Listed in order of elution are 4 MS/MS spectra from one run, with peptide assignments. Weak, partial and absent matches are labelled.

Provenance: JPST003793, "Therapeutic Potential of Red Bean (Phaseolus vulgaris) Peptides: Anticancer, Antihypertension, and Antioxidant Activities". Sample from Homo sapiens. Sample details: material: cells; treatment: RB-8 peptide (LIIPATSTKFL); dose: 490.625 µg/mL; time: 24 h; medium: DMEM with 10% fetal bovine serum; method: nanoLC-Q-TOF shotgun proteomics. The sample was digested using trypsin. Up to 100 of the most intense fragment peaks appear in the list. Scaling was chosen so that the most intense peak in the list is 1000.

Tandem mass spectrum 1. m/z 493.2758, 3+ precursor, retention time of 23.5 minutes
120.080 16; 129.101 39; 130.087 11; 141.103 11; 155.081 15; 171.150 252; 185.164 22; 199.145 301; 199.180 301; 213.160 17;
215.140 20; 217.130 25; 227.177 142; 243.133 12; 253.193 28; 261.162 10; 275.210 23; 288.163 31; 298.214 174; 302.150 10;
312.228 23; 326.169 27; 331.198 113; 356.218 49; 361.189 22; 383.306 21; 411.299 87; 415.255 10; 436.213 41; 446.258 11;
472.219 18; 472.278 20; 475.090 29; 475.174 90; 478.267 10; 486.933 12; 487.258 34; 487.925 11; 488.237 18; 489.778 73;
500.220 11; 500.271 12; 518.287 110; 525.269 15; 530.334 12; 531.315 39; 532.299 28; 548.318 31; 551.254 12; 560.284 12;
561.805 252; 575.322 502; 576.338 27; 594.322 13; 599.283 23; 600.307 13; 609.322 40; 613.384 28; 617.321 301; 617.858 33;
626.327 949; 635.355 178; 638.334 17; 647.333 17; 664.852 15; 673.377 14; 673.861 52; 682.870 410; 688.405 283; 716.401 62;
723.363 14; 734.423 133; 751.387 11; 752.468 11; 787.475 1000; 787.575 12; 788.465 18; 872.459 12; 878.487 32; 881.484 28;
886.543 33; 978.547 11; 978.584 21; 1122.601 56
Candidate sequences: {"ILESGPFVSC[+71.0371]VKK": "probable"}
Annotation: 120.080 is imm(F) | 129.101 is y1-H2O | 130.087 is y1-NH3 | 155.081 is int. GP | 199.180 is a2 | 215.140 is int. LE-CO | 227.177 is b2 | 243.133 is int. LE | 275.210 is y2 | 302.150 is int. GPF | 356.218 is b3 | 472.278 is a5 | 489.778 is y8^2+ | 500.271 is b5 | 518.287 is y9^2+ | 548.318 is y4 | 561.805 is y10^2+ | 617.321 is y11-H2O^2+ | 626.327 is y11^2+ | 635.355 is y5 | 673.861 is y12-H2O^2+ | 682.870 is y12^2+ | 734.423 is y6 | 881.484 is y7 | 978.547 is y8 | 1122.601 is y10

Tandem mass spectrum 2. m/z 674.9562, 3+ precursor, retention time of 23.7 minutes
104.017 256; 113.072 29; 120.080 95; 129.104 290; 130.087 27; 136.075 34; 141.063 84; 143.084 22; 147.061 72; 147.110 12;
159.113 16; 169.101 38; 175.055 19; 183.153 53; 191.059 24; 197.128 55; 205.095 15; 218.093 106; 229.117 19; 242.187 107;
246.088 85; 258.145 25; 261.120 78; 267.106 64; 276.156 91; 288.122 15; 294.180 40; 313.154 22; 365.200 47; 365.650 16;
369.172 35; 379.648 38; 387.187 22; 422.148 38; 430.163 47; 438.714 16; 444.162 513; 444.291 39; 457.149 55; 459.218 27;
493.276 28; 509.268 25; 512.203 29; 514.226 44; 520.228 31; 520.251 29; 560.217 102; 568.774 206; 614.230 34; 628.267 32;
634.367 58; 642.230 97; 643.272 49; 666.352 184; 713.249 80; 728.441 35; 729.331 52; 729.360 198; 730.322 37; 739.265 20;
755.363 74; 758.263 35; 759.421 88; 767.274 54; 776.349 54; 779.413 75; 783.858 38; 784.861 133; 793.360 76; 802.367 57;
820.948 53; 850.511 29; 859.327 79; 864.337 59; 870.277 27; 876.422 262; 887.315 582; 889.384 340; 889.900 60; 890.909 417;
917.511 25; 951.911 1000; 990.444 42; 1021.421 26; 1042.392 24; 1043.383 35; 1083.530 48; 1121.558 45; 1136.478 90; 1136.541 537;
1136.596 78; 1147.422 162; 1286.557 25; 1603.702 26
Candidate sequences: {"C[+71.0371]AC[+71.0371]SNHEPYFGYSGAFK": "probable"}
Annotation: 120.080 is imm(F) | 130.087 is y1-NH3 | 136.075 is imm(Y) | 147.061 is a1 | 147.110 is y1 | 205.095 is int. FG | 218.093 is a2 | 246.088 is b2 | 267.106 is int. HE | 294.180 is y2 | 438.714 is y8^2+ | 444.162 is b7^2+ | 509.268 is y5 | 520.251 is y9^2+ | 568.774 is y10^2+ | 729.360 is y7 | 758.263 is b6 | 793.360 is y14-H2O^2+ | 802.367 is y14^2+ | 870.277 is b7-NH3 | 876.422 is y8 | 887.315 is b7 | 889.384 is y15^2+ | 1136.541 is y10 | 1147.422 is b9 | 1603.702 is y14

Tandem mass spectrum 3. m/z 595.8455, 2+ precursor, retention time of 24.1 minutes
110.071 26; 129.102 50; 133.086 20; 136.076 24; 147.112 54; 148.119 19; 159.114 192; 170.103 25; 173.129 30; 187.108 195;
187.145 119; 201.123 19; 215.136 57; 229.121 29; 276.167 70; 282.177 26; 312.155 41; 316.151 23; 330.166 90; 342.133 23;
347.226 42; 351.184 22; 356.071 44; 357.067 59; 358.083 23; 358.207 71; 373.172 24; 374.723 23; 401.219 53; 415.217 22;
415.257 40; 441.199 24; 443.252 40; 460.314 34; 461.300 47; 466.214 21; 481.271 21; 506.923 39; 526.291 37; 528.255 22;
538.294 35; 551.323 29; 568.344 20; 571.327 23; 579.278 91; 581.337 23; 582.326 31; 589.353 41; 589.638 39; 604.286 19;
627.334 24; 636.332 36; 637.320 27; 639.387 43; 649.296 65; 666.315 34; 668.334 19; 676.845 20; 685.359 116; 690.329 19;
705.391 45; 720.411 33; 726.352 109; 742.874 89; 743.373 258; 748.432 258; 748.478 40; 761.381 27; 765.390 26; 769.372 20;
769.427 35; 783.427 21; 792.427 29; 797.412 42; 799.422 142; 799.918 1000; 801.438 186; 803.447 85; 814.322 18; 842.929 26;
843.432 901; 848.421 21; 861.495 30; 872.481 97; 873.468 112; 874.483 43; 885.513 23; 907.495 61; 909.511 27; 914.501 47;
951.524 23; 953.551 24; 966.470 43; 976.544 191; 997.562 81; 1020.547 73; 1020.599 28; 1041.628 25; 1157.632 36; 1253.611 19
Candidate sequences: {"TLDLPIYVTR": "unlikely"}
Annotation: 136.076 is imm(Y) | 187.145 is a2 | 215.136 is b2 | 276.167 is y2 | 312.155 is b3-H2O | 330.166 is b3 | 358.207 is y3-NH3 | 374.723 is y6^2+ | 415.257 is a4 | 443.252 is b4 | 538.294 is y4 | 748.432 is y6 | 976.544 is y8
Likely co-fragmented peptide: VSLDVNHFAPDELTVK [z=3] - 147.112 is y1 | 187.108 is b2 | 347.226 is y3 | 415.217 is b4 | 460.314 is y4 | 589.353 is y5 | 765.390 is b7 | 801.438 is y7

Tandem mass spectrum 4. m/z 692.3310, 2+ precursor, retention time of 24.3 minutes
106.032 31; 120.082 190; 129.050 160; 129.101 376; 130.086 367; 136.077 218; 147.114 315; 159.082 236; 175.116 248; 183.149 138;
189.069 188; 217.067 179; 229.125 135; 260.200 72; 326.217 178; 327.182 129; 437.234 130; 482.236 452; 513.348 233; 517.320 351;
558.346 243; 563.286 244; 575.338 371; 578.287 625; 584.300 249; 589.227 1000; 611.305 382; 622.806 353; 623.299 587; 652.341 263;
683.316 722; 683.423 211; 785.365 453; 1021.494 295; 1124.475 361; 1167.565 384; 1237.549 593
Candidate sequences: {"[+42.0106]-C[+71.0371]DKEFMWALK": "unlikely"}
Annotation: 120.082 is imm(F) | 130.086 is y1-NH3 | 147.114 is y1 | 189.069 is a1 | 217.067 is b1 | 260.200 is y2 | 517.320 is y4 | 584.300 is y9^2+ | 589.227 is b4 | 683.316 is p-H2O^2+ | 1124.475 is b8 | 1167.565 is y9 | 1237.549 is b9